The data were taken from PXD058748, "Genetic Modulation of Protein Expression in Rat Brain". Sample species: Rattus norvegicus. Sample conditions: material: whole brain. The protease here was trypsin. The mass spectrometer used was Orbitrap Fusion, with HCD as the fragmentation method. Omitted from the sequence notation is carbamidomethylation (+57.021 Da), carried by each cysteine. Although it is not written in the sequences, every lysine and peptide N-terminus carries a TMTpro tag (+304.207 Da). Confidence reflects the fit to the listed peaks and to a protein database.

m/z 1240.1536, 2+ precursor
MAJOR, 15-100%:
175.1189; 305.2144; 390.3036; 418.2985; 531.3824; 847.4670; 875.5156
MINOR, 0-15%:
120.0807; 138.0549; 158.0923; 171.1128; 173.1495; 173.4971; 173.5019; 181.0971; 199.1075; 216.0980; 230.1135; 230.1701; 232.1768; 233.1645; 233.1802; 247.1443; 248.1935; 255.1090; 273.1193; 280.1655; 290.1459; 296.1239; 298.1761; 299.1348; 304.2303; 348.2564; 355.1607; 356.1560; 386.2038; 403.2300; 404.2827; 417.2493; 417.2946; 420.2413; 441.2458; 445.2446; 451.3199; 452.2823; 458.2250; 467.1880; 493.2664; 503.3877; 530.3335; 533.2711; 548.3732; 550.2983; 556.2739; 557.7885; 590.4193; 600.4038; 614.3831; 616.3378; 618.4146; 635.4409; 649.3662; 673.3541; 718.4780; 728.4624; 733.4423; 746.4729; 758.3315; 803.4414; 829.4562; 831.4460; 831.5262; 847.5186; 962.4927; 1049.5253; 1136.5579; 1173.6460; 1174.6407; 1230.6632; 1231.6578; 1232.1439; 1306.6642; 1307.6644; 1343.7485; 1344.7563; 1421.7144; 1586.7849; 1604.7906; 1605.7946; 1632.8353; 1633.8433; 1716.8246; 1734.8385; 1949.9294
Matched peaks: 175.1189 -> y1 | 290.1459 -> y2 | 403.2300 -> y3 | 550.2983 -> y4 | 649.3662 -> y5 | 847.4670 -> y7 | 962.4927 -> y8 | 1049.5253 -> y9 | 1136.5579 -> y10 | 1306.6642 -> y12 | 1604.7906 -> y15 | 418.2985 -> b1 | 531.3824 -> b2 | 618.4146 -> b3 | 746.4729 -> b4 | 875.5156 -> b5 | 1173.6460 -> b8 | 1230.6632 -> b9 | 1343.7485 -> b10 | 1632.8353 -> b13 | 158.0923 -> y1-NH3 | 273.1193 -> y2-NH3 | 386.2038 -> y3-NH3 | 533.2711 -> y4-NH3 | 829.4562 -> y7-H2O | 1586.7849 -> y15-H2O | 600.4038 -> b3-H2O | 728.4624 -> b4-H2O | 390.3036 -> a1 | 503.3877 -> a2 | 590.4193 -> a3 | 718.4780 -> a4 | 847.5186 -> a5 | 171.1128 -> internal GI | 181.0971 -> internal PT-H2O | 199.1075 -> internal PT | 216.0980 -> internal SQ | 247.1443 -> internal VF | 280.1655 -> internal PTV-H2O | 298.1761 -> internal PTV | 299.1348 -> internal PSN | 355.1607 -> internal QEP | 356.1560 -> internal PSNG | 445.2446 -> internal PTVF | 458.2250 -> internal LSQE | 556.2739 -> internal PSNGIS | 673.3541 -> internal PTVFLD | 120.0807 -> imm. F | 305.2144 -> whole tag | 1174.6407 -> b8 iso1 | 1307.6644 -> y12 iso1 | 1344.7563 -> b10 iso1 | 1633.8433 -> b13 iso1
Plausible peptides:
#1 LLSQEPSNGISSDPTVFLDR	high, 99%
Mods: only the fixed ones
Elemental formula: C102[13C]7H176N26[15N]2O37
Matched intensity: 81%
Backbone bonds with an ion: 16 of 19
From protein: Transportin 3 (Tnpo3, D4AAM0)
Organism: Rattus norvegicus
Stretches of unproven order: P6-N8, P14-T15